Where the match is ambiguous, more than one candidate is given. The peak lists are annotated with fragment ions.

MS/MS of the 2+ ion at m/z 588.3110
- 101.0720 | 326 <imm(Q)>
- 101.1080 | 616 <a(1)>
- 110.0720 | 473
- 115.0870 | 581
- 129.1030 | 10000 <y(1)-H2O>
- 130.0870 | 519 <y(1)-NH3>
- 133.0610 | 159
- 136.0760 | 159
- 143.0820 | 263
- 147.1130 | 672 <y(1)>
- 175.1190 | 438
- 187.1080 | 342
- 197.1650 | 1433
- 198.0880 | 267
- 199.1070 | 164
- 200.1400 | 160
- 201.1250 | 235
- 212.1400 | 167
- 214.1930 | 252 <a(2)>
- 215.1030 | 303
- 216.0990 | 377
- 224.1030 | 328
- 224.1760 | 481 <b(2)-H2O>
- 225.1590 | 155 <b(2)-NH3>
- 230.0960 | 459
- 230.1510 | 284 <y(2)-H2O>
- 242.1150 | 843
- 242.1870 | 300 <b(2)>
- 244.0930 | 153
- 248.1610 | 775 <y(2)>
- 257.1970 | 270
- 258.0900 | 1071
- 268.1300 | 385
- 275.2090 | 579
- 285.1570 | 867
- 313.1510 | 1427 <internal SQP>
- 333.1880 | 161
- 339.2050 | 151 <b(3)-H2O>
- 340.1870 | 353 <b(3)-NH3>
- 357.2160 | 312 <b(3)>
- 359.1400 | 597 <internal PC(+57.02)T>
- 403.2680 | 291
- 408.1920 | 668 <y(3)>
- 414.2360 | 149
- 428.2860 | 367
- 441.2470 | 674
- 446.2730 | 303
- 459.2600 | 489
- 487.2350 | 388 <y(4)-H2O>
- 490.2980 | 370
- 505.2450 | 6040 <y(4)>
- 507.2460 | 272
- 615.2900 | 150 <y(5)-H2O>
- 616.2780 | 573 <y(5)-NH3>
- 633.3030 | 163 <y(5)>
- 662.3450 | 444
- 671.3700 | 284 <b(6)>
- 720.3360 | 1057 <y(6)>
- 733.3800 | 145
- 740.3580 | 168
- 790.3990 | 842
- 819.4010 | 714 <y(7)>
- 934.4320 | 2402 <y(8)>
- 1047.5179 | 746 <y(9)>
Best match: KIDVSQPC(+57.02)TK
Match probability: 0.99
Competing matches: none in contention
Mods: carbamidomethylation on C8
Monoisotopic mass: 1174.6016 Da
Mass error: +5.0 ppm
Bond coverage: 9 of 9
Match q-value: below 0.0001
Protein: Pyruvate carboxylase (suc, Q7SHV6)
Protein positions: 542-551
Precursor neutral mass: 1174.607 Da
Order not fixed by the main ion series: none

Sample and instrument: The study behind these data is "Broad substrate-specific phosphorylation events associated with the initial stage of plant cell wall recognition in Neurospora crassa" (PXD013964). The sample comes from Neurospora crassa. Sample conditions: strain: FGSC 2489; genotype: wild type; medium: Vogel's salts, pre-grown on 2% sucrose; treatment: D-xylose; dose: 2 mM; time: 2 minute. Protein cleavage by trypsin. The measurements were made on Q Exactive.